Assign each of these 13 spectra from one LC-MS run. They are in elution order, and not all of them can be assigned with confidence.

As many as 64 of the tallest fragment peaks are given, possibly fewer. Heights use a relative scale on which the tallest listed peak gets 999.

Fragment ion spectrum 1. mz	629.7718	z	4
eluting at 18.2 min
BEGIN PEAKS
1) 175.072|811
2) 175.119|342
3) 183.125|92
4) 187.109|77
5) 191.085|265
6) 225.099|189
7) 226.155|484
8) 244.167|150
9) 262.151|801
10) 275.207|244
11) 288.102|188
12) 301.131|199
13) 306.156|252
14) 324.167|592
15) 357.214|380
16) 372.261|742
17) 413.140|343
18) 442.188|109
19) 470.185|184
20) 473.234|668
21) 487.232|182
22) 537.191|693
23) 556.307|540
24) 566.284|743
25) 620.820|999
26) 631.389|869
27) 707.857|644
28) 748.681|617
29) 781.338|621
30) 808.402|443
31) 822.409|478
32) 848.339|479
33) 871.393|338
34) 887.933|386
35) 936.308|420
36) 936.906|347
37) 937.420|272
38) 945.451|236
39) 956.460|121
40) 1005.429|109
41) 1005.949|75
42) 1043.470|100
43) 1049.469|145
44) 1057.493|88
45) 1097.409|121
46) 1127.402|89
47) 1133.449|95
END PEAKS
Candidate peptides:
- SSMNSHMTQSTDNRQQSGS[Phospho]PKK [75%]
- SSMNSHMTQSTDNRQQS[Phospho]GSPKK [10%]
These differ only in where the modification sits.
Explained peaks under the best match:
175.072 b2
372.261 y3
707.857 y13-98^2
781.338 y20^3
556.307 y10-98^2
822.409 y15-98^2
887.933 y16-98^2
936.906 y16^2
871.393 y15^2
275.207 y2
288.102 b3-18
956.460 y17-98^2
1005.429 y17^2

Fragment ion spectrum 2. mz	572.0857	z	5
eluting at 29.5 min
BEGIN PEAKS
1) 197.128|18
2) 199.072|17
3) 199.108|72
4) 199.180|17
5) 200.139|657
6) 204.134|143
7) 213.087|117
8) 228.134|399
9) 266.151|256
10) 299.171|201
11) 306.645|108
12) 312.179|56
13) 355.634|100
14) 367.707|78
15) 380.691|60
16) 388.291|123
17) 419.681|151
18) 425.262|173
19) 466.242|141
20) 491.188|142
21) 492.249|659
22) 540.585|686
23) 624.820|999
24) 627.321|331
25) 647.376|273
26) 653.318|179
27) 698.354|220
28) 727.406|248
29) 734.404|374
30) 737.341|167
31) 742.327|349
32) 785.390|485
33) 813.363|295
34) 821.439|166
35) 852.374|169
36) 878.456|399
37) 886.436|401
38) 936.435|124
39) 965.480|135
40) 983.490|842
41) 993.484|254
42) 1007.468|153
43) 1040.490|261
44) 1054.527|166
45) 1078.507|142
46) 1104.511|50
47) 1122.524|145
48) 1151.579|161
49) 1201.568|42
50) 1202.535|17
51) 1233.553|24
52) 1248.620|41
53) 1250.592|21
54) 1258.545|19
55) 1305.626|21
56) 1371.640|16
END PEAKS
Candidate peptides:
- AALSHQLGSPSNKDSLQEN[Deamidated]GSSSGDLKK [90%]
PTMs: deamidation on N19
Molecular formula: C117H194N36O47
Mass error: +0.8 ppm
Bonds covered: 8 of 27
Order not fixed by the main ion series: A1-L16, S23-D25, L26-K28
Explained peaks:
878.456 y9
734.404 y7
647.376 y6
993.484 y10
737.341 b22^3
821.439 y8
1122.524 y11
388.291 y3
367.707 y7^2
1104.511 y11-18
1248.620 y24-18^2
1233.553 y12-17
1250.592 y12

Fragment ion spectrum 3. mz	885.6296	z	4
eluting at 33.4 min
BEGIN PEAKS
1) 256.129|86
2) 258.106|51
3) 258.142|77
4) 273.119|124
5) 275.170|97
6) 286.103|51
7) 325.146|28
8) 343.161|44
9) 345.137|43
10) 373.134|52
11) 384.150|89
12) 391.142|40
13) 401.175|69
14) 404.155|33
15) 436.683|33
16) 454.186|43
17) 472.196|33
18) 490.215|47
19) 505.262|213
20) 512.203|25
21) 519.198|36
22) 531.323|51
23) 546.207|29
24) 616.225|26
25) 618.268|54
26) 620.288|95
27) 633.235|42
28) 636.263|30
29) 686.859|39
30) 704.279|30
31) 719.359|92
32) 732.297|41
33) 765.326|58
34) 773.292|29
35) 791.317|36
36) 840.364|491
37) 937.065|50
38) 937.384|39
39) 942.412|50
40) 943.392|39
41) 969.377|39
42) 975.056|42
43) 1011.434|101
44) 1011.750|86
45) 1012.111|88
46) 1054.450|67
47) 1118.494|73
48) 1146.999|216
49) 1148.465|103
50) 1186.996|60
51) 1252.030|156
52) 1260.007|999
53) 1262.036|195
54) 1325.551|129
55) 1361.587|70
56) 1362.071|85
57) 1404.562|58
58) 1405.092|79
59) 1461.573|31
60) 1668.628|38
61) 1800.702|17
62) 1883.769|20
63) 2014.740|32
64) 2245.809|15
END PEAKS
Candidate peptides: no reliable match

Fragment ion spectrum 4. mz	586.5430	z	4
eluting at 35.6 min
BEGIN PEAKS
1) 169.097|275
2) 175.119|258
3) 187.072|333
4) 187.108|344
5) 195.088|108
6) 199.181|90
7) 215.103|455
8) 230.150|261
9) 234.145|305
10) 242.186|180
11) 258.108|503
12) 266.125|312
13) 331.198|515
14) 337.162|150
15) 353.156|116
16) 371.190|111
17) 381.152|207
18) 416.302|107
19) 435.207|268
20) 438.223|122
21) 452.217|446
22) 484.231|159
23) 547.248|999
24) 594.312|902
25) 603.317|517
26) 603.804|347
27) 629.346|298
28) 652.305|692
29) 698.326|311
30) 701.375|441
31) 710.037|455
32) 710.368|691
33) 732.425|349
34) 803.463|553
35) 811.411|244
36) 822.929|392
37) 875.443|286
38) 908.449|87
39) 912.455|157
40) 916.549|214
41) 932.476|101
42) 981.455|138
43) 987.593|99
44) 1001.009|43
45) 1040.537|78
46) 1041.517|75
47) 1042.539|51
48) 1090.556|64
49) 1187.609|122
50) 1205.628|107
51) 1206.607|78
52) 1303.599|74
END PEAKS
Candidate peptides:
- VDAGHAFLTKPPAREPASS[Phospho]PSK [70%]
- VDAGHAFLTKPPAREPAS[Phospho]SPSK [15%]
These differ only in where the modification sits.
Explained peaks under the best match:
652.305 y12^2
603.317 y12-98^2
331.198 y3
215.103 b2
187.108 a2
266.125 internal AGH
698.326 b7
234.145 y2
435.207 y12^3
811.411 b8
381.152 internal DAGH
912.455 b9
337.162 internal AGHA
1205.628 y12-98
932.476 y17^2
1303.599 y12
1001.009 y18^2

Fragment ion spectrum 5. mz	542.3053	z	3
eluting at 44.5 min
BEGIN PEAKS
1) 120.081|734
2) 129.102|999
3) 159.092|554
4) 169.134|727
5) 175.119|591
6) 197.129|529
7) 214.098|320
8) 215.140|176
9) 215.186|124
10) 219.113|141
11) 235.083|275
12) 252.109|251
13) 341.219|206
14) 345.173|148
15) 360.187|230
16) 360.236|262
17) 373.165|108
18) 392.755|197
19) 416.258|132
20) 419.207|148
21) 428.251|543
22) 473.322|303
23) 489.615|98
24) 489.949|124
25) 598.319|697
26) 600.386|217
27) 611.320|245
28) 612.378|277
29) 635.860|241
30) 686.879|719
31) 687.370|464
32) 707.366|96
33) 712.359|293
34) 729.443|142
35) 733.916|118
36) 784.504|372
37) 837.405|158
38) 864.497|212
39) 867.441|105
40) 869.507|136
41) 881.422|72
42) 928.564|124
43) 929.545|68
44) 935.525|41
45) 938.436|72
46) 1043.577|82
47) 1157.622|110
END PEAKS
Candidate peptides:
- SAPVINN[Deamidated]GSPTILGKR [90%]
PTMs: deamidation on N7
Molecular formula: C70H121N21O23
Mass error: -0.2 ppm
Bonds covered: 9 of 15
Order not fixed by the main ion series: S1-A2, P3-V4, G8-S9, P10-I12, G14-K15
Explained peaks:
175.119 y1
784.504 y7
473.322 y4
360.236 y3
635.860 y12^2
392.755 y7^2
489.949 y14^3 iso1
928.564 y9
733.916 y14^2
1157.622 y11
489.615 y14^3
1043.577 y10

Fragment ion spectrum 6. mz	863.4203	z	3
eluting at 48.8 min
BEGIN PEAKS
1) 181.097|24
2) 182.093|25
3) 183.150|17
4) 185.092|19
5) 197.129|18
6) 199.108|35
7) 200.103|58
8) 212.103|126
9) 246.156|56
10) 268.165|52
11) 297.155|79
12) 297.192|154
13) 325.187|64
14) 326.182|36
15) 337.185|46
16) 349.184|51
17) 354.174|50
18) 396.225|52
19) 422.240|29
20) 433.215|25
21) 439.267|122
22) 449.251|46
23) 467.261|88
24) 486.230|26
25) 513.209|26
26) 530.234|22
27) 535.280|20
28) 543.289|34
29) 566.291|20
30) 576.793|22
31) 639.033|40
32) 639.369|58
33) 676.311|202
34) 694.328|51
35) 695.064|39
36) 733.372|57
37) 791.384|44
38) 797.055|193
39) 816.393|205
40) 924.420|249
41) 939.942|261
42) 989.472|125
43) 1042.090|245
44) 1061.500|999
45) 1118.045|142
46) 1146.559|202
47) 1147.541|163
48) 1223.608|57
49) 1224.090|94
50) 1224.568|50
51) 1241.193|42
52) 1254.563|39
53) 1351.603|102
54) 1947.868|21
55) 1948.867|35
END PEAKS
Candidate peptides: no reliable match

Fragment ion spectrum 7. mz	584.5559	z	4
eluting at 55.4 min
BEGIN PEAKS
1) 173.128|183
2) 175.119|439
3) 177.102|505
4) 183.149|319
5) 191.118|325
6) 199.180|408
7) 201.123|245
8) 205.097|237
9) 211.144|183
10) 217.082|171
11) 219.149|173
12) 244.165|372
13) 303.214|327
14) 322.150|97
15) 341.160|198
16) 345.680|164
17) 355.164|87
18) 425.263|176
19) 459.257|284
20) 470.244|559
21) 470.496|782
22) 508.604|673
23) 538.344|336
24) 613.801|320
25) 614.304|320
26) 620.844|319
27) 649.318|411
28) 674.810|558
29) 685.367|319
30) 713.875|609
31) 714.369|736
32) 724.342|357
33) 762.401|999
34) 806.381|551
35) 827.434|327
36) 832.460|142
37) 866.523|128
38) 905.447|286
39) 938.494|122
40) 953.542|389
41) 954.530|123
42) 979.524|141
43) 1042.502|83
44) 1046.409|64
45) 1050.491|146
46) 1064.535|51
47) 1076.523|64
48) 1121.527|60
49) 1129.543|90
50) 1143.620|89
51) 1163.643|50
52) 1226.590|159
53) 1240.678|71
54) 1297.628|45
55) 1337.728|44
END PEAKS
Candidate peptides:
- NSNLRELPIAPSHVLEMSGNR as its M+1 isotope [90%]
PTMs: none
Molecular formula: C98H164N32O32S
Bonds covered: 8 of 20
Order not fixed by the main ion series: N1-L7, P8-I9, L15-N20
Explained peaks:
806.381 y7
175.119 y1
649.318 y12^2
827.434 b7
614.304 y11^2 iso1
613.801 y11^2
905.447 y8
1226.590 y11
1129.543 y10
1042.502 y9
1297.628 y12

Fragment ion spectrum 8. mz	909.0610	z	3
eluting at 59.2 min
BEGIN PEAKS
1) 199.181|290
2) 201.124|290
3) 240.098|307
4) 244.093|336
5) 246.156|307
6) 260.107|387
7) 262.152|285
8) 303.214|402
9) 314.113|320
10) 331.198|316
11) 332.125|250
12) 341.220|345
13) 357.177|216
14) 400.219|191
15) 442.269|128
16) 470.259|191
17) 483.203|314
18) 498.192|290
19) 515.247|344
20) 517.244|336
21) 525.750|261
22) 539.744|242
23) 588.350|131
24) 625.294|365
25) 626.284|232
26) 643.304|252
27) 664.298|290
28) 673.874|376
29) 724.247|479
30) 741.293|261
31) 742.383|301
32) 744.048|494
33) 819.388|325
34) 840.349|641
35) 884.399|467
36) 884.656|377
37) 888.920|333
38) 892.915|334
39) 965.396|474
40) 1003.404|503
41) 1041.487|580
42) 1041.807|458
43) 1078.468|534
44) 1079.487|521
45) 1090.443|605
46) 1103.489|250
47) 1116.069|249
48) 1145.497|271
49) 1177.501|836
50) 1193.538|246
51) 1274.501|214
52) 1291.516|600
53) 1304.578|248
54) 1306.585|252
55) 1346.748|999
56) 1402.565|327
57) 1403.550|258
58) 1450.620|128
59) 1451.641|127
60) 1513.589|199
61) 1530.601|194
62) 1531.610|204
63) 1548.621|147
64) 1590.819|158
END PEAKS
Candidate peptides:
- MQKEFGEDLVEQNSSYVQDS[Phospho]PSK [95%]
- MQKEFGEDLVEQNSSYVQDSPS[Phospho]K [5%]
These differ only in where the modification sits.
PTMs: phosphorylation on S20
Molecular formula: C112H174N29O46PS
Mass error: -0.5 ppm
Bonds covered: 13 of 22
Order not fixed by the main ion series: M1-Q2, K3-E4, F5-D8, N13-S14, Q18-D19, P21-K23
Explained peaks under the best match:
840.349 y7
1090.443 y9
1291.516 y11
1078.468 b9
1079.487 y10-98
1003.404 y8
724.247 y6-17
965.396 b8
260.107 b2
515.247 y5-98
244.093 internal QD
517.244 b4
1402.565 y12-17
331.198 y3
483.203 b8^2
742.383 y7-98
498.192 y4
741.293 y6
643.304 y6-98
1306.585 b11
1193.538 y11-98
539.744 b9^2
357.177 internal VEQ
1274.501 y11-17
1531.610 y13-17
1530.601 y13-18
470.259 internal LVEQ
400.219 y4-98
1548.621 y13
1450.620 y13-98

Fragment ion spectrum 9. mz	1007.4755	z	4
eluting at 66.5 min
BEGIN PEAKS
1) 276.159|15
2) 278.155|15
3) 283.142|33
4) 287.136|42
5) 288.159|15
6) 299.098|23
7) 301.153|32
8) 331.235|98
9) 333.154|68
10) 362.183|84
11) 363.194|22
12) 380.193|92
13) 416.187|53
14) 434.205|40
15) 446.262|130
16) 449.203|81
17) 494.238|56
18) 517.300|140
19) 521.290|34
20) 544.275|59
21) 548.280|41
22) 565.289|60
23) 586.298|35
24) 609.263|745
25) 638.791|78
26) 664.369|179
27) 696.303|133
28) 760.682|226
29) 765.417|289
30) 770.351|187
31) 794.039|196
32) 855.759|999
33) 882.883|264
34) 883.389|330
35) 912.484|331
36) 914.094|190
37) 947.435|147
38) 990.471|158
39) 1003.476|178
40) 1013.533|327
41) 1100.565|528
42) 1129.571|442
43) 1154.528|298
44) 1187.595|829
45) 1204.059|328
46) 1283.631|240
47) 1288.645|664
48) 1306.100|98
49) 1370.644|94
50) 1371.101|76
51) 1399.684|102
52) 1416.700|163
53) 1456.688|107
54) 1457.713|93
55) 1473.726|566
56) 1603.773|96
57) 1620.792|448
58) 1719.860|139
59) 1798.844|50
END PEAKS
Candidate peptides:
- HLENDPSFQAHDTSGQKN[Deamidated]GSGVVFGQTSSTFTFADLAK [85%]
PTMs: deamidation on N18
Molecular formula: C175H260N48O62
Mass error: +1.5 ppm
Bonds covered: 20 of 37
Order not fixed by the main ion series: H1-E3, P6-H11, T13-Q16, K17-V22, L36-K38
Explained peaks:
1187.595 y11
609.263 b5
1288.645 y12
1473.726 y14
1100.565 y10
1620.792 y15
912.484 y8
883.389 b16^2 iso1
1204.059 b23^2
1013.533 y9
1154.528 b22^2
765.417 y7
882.883 b16^2
664.369 y6
1416.700 y13
947.435 b27^3
517.300 y5
1719.860 y16
696.303 b12^2
446.262 y4
1456.688 y14-17
1399.684 y13-17
331.235 y3
1306.100 b25^2
1603.773 y15-17
380.193 b3
362.183 b3-18
638.791 b11^2
333.154 internal FGQ
494.238 b4
287.136 internal GQT
434.205 internal SFQA
301.153 internal KN[Deamidated]G

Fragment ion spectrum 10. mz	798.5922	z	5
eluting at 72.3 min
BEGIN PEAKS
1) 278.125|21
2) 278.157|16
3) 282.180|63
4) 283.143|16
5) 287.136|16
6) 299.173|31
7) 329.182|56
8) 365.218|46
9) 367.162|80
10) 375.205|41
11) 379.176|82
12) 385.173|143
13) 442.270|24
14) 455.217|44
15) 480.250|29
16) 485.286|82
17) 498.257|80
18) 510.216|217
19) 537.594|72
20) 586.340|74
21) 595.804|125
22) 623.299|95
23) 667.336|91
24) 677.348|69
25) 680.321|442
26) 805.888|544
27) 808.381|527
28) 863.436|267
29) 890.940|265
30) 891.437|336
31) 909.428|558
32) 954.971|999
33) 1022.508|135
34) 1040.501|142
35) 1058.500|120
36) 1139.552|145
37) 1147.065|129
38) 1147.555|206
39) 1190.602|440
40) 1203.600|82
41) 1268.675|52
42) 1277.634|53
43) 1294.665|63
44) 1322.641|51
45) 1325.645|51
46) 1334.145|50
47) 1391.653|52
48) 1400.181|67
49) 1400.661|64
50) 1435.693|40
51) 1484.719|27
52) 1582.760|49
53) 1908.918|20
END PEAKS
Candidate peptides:
- KLNTHNRNEPEYNIGQPGTEIFNMPAITGAGLMTCR as its M+1 isotope [90%]
PTMs: none
Molecular formula: C170H271N51O54S3
Bonds covered: 17 of 35
Order not fixed by the main ion series: K1-E11, Y12-N13, I14-G15, P17-E20, P25-A26, G29-A30, C35-R36
Explained peaks:
954.971 b16^2
909.428 y9
805.888 b13^2
808.381 y8
680.321 y6
1190.602 y12
891.437 b15^2 iso1
890.940 b15^2
510.216 y4
385.173 internal PGTE
1040.501 y20^2
1022.508 y10
1147.065 b20^2
595.804 y12^2
623.299 y5
667.336 b11^2
379.176 y3
1203.600 b21^2
498.257 internal PGTEI
537.594 b13^3
282.180 internal PAI
329.182 internal LNT
1325.645 b23-17^2
1334.145 b23^2
1582.760 y15
455.217 y9^2
375.205 internal IFN
1435.693 y14
299.173 internal IGQ
278.125 y2
1908.918 b16
283.143 internal GQP
287.136 internal TGAG

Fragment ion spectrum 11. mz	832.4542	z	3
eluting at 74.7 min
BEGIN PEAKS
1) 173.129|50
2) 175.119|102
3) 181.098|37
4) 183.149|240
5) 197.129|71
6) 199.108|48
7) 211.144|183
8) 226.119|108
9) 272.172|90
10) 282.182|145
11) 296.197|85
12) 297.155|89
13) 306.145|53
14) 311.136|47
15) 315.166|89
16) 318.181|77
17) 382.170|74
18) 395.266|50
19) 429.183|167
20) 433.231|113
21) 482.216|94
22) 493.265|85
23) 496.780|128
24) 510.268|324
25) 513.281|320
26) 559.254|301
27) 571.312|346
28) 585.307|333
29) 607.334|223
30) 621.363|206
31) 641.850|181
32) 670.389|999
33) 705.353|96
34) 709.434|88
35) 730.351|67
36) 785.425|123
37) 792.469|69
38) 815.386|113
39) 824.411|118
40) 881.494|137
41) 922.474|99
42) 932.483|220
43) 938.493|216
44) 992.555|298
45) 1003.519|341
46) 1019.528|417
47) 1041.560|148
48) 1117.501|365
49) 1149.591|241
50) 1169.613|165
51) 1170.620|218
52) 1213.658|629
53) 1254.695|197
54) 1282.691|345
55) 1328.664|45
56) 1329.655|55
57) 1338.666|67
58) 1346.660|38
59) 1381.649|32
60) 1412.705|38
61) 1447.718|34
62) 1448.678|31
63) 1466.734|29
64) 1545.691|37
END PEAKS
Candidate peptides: no reliable match

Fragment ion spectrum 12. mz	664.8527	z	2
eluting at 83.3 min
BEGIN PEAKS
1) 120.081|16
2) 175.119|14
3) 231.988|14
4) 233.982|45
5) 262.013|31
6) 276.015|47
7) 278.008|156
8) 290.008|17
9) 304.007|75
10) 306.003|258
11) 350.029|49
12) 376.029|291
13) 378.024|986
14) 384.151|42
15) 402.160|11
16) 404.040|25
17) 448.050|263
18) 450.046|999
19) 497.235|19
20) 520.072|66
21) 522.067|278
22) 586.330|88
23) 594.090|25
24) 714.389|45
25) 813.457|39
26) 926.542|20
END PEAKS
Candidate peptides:
- EIKDAGGASGPLGR as its M+1 isotope [60%]
Explained peaks:
586.330 y6
714.389 y8
175.119 y1

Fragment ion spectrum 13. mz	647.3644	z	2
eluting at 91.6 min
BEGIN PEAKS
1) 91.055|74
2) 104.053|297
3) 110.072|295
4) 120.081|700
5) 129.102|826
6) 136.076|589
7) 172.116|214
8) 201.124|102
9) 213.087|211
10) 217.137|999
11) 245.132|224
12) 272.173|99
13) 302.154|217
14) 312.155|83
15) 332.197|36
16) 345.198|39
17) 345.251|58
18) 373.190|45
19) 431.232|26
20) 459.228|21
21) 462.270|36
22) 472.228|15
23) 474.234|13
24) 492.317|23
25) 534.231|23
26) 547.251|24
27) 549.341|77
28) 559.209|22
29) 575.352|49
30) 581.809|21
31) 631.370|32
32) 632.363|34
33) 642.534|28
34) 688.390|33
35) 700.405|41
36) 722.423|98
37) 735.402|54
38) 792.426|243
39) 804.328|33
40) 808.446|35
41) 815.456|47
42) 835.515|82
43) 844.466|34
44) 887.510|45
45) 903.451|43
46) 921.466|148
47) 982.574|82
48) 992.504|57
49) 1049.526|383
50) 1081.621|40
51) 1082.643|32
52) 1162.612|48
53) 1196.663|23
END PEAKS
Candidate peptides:
- PDVFLFLVSTR [90%]
PTMs: none
Molecular formula: C62H96N14O16
Mass error: +1.1 ppm
Bonds covered: 7 of 10
Order not fixed by the main ion series: V8-R11
Explained peaks:
120.081 F immonium
213.087 b2
722.423 y6
312.155 b3
835.515 y7
982.574 y8
575.352 y5
1081.621 y9
462.270 y4
431.232 a4
1196.663 y10
459.228 b4

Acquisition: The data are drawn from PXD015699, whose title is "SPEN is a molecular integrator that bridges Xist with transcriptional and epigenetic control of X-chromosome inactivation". The sample material stems from Mus musculus. Sample details: material: nuclear extract; extract: GFP-trap immunoprecipitate. The proteins underwent trypsin digestion. MS/MS on Q Exactive HF-X, fragmentation by HCD.